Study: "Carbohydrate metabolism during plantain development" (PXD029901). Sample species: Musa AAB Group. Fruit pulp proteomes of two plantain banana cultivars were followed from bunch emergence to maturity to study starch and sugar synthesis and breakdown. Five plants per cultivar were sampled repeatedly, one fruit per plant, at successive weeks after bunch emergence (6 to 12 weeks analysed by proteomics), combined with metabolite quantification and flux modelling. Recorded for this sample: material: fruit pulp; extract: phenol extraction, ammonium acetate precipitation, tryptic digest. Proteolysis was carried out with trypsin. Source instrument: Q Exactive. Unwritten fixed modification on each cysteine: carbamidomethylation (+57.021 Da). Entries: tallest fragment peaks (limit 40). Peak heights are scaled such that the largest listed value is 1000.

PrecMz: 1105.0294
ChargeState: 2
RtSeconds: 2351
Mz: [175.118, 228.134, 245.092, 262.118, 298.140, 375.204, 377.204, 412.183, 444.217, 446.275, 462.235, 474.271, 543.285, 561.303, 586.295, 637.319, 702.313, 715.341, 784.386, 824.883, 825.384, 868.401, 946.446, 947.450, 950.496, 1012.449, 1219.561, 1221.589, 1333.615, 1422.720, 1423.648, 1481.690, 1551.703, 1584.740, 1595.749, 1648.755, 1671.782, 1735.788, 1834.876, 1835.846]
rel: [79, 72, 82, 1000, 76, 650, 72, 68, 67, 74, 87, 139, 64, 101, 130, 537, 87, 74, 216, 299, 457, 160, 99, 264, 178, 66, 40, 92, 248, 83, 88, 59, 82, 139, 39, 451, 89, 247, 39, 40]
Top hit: FNIVSPGADM(ox)TIYFPYTEK (almost certain, 99%)
Mods: oxidation on M10 | Formula: C103H149N21O31S | Bond coverage: 10 of 18 | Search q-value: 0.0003 | Order not shown by the fragments: F1-N2, G7-A8, D9-I12, P15-Y16, T17-K19
Fragment matches:
* 262.118 = b2
* 375.204 = b3
* 637.319 = y5
* 825.384 = y14^2 iso1
* 1648.755 = y14
* 824.883 = y14^2
* 947.450 = y7
* 1735.788 = y15
* 784.386 = y6
* 868.401 = y15^2
* 474.271 = b4
* 561.303 = b5
* 1671.782 = y15-64
* 1423.648 = y11
* 1551.703 = y13
* 245.092 = b2-17
* 446.275 = a4
* 377.204 = y3
* 228.134 = int NI